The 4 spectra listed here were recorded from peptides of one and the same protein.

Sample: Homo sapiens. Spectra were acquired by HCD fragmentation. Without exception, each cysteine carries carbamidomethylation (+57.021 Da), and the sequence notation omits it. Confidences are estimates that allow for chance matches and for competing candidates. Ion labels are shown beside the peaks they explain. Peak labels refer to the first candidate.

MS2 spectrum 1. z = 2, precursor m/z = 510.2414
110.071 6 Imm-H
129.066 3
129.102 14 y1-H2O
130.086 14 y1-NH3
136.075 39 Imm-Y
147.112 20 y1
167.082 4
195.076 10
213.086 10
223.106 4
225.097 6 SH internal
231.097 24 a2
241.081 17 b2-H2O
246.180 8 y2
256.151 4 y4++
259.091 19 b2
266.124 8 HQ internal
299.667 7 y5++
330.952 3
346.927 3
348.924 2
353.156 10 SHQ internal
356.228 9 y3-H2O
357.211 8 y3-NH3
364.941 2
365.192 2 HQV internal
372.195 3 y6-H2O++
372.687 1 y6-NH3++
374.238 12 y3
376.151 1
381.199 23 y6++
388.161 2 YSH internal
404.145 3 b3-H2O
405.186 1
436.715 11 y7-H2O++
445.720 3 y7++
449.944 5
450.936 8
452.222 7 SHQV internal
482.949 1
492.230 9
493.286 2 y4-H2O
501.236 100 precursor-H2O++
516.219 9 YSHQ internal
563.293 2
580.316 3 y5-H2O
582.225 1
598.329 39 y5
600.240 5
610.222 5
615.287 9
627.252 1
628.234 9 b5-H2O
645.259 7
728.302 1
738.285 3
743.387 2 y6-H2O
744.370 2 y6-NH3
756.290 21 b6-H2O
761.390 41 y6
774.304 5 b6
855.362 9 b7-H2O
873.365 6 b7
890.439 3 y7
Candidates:
1. EEYSHQVK - 99%

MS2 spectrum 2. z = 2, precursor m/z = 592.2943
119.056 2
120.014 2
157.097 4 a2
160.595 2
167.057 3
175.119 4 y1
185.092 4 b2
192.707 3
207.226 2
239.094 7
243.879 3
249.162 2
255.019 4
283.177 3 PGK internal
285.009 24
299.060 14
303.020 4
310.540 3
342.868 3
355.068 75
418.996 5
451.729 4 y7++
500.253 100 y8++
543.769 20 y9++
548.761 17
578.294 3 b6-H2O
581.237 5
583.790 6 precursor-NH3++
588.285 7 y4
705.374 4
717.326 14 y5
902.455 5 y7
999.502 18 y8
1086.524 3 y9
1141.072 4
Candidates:
1. PSPGKEHFER - 99%

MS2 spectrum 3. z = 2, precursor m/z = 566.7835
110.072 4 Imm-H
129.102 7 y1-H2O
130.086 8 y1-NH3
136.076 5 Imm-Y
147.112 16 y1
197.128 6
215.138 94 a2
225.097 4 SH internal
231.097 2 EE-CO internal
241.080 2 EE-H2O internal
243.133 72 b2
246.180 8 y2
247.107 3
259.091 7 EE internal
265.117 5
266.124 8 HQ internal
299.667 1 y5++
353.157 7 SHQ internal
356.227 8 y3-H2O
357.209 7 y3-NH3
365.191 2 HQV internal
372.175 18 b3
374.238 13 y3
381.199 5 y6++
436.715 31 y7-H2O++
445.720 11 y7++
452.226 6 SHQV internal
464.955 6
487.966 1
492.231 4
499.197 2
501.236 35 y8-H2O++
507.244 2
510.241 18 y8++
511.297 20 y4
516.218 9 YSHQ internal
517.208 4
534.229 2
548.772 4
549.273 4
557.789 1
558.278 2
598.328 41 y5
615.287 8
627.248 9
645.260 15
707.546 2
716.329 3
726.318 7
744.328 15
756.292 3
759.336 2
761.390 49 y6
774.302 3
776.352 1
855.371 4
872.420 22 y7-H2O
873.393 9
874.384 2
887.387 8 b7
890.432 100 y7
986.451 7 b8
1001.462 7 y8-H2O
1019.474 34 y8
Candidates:
1. LEEYSHQVK - 99%

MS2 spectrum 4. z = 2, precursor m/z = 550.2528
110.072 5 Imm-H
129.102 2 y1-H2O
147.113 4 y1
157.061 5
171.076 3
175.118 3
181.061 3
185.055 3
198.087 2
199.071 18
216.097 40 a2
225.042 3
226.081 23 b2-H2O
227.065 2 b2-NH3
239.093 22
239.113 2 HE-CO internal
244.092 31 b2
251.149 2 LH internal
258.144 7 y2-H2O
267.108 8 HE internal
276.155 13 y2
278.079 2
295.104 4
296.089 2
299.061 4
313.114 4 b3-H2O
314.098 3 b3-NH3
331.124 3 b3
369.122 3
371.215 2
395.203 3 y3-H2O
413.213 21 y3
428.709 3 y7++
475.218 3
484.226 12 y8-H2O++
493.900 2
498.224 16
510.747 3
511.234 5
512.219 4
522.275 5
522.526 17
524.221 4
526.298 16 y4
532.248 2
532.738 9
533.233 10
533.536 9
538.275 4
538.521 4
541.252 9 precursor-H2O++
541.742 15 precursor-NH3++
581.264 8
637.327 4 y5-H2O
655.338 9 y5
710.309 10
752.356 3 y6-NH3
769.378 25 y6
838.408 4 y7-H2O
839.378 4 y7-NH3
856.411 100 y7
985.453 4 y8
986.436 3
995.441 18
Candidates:
1. NESNELHEK - 99%

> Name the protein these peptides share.
Coiled-coil domain-containing protein 158 (CCDC158, Q5M9N0).

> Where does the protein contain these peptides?
PSPGKEHFER (69-78), LEEYSHQVK (80-88), EEYSHQVK (81-88), NESNELHEK (95-103).

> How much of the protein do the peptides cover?
3% (28 of 1113 residues).